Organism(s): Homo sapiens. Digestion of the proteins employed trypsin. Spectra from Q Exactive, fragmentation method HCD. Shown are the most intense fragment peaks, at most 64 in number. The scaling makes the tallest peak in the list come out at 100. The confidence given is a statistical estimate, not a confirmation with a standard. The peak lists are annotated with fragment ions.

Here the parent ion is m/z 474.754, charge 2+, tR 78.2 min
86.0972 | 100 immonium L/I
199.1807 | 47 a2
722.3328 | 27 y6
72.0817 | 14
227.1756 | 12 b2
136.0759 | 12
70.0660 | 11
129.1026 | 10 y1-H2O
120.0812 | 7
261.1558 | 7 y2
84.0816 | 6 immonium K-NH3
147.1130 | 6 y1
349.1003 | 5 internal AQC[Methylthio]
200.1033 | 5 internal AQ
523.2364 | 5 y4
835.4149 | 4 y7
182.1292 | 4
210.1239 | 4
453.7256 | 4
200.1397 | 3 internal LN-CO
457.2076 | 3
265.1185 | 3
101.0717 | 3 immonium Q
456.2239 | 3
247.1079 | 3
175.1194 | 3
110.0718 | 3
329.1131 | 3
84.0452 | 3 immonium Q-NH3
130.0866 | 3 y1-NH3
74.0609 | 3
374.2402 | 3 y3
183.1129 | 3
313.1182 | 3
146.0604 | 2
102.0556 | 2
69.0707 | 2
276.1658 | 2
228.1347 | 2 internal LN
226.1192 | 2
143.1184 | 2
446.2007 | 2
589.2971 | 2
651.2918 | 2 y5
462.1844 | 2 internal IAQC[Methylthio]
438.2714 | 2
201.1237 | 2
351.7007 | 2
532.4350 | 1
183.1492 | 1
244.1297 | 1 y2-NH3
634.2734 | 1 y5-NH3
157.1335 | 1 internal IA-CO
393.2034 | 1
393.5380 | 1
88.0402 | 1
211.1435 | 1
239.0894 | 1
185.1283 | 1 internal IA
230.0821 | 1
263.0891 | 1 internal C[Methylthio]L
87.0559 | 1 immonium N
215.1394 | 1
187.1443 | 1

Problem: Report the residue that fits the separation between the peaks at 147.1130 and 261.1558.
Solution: gap=114.0428; residue=asparagine (N); residue mass=114.0429

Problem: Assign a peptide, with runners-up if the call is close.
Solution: IIAQC[Methylthio]LNK
Confidence in the match: 0.99

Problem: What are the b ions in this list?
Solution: b2.